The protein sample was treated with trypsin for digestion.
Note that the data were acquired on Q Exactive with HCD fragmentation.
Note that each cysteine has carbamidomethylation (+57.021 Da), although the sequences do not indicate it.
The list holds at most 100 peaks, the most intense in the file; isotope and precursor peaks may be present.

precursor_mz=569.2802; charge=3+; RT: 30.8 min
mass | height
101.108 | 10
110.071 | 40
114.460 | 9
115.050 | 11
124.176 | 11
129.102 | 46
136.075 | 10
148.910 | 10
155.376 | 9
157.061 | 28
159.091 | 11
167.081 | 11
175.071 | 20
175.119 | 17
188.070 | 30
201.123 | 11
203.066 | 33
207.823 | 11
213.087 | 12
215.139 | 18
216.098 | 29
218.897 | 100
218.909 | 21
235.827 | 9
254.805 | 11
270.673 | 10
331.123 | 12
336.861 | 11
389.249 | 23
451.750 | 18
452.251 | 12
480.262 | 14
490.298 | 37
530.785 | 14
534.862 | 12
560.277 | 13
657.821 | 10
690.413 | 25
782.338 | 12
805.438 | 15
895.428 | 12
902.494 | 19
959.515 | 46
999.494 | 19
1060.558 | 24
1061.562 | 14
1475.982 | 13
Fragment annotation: y10 959.515, y1-H2O 129.102, y5 490.298, b2 203.066, internal-TGG 216.098, y7 690.413, y11 1060.558, y4 389.249, a2 175.071, y9 902.494, y9++ 451.750, y8 805.438, y11++ 530.785, y10++ 480.262, y11 isotope 1061.562, internal-DNT 331.123, y9++ isotope 452.251, immonium K 101.108
Sequence: SDNTDITGPDSLTGGKK [0.99]
Mods: none; Theoretical neutral mass: 1704.8166 Da; Share of listed intensity explained: 45%; Backbone bonds with an ion: 8 of 16; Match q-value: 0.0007; Residues the ladder does not order: S1-D2, N3-I6, S11-L12, G14-K17